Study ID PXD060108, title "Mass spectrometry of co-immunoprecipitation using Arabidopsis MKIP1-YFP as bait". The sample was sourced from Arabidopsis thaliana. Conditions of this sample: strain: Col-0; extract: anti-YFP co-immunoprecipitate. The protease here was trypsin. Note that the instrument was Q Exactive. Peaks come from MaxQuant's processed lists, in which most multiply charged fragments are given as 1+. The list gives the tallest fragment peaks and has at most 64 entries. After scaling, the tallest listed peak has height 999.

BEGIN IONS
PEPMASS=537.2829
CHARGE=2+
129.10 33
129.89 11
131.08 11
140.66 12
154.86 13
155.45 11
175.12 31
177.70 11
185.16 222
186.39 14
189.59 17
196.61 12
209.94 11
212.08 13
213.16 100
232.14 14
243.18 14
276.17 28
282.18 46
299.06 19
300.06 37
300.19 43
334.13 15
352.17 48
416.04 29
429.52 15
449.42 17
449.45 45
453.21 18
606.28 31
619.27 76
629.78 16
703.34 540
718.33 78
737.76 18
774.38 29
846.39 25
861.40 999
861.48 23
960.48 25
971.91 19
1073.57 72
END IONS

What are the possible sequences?
IVSAPSNETR 99%

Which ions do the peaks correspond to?
175.12 is y1, 185.16 is a2, 213.16 is b2, 276.17 is y2, 282.18 is b3-H2O, 300.19 is b3, 352.17 is y6(2+), 606.28 is y5, 703.34 is y6, 774.38 is y7, 861.40 is y8, 960.48 is y9

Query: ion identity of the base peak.
The ion at m/z 861.40 is y8, corresponding to the last 8 residues (SAPSNETR), charge 1+.

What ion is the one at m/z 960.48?
The identity of the m/z 960.48 peak is y9: the last 9 residues (VSAPSNETR), charge 1+.

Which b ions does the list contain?
b2 and b3.